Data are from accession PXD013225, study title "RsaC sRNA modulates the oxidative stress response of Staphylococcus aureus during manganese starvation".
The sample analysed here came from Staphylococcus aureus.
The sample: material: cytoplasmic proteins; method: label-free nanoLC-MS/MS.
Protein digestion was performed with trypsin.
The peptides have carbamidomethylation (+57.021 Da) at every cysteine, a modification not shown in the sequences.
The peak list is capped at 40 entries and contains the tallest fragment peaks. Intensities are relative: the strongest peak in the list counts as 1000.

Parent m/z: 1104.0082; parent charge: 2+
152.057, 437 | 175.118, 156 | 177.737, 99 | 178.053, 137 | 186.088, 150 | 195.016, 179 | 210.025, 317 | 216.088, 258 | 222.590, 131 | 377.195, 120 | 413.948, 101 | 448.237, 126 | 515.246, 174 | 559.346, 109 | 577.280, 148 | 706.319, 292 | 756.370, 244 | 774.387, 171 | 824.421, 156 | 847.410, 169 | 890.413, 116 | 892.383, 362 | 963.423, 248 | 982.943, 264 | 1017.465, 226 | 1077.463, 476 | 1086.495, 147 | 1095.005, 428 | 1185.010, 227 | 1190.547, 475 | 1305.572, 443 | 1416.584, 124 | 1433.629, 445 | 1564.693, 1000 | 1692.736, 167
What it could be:
* EIANSKMQDLNAADEEAAMR, very strong
Modifications: none
Elemental formula: C88H147N27O35S2
Precursor error: +1.1 ppm
Matched intensity: 70%
From protein: Large ribosomal subunit protein uL11 (rplK, P0A0F1)
Residues: 107-126
Species: Staphylococcus aureus
Residues the ladder does not order: E1-I2, A3-N4, A13-D14, A18-M19
Interpreted peaks: 175.118 [y1+], 377.195 [y3+], 448.237 [y4+], 577.280 [y5+], 706.319 [y6+], 892.383 [y8+], 963.423 [y9+], 1077.463 [y10+], 1190.547 [y11+], 1305.572 [y12+], 1433.629 [y13+], 1564.693 [y14+], 890.413 [y16++], 982.943 [y18++], 515.246 [b5+], 774.387 [b7+], 1017.465 [b9+], 1416.584 [y13-NH3+], 756.370 [b7-H2O+], 1095.005 [p-H2O++], 186.088 [internal AN]